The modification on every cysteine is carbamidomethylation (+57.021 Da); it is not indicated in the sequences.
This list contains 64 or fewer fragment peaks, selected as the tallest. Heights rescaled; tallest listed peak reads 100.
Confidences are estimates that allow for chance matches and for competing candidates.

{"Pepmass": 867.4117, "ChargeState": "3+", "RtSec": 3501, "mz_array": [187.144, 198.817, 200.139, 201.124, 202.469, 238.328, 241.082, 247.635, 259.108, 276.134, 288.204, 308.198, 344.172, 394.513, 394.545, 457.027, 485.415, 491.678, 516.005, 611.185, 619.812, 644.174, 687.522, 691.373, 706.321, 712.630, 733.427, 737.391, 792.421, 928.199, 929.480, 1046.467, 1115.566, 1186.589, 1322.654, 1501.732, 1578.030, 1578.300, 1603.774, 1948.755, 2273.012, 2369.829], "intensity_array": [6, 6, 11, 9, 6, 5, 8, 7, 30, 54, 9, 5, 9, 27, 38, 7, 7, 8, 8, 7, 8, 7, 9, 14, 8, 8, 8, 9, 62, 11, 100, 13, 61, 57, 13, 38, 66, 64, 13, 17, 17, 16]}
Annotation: y2 +IR at 288.204, y6 at 691.373, y7 +T at 792.421, y8 +H at 929.480, y9 +W at 1115.566, y10 +A at 1186.589, y13 +SDL at 1501.732, b2 +FQ at 276.134, b2-17 at 259.108, int SL at 201.124
Proposed peptide: FQEEYTSLTSDLAWHTNTTSIR
Match confidence: 90%
Elemental formula: C114H170N30O40; Theoretical neutral mass: 2599.2191 Da; Precursor mass error: -2.2 ppm; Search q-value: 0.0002; Organism: Schistosoma mansoni

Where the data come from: organism=Schistosoma mansoni. Experimental condition: material: esophageal fragment; time: adult, 45 days after mouse infection. Enzymatic digestion was performed using trypsin.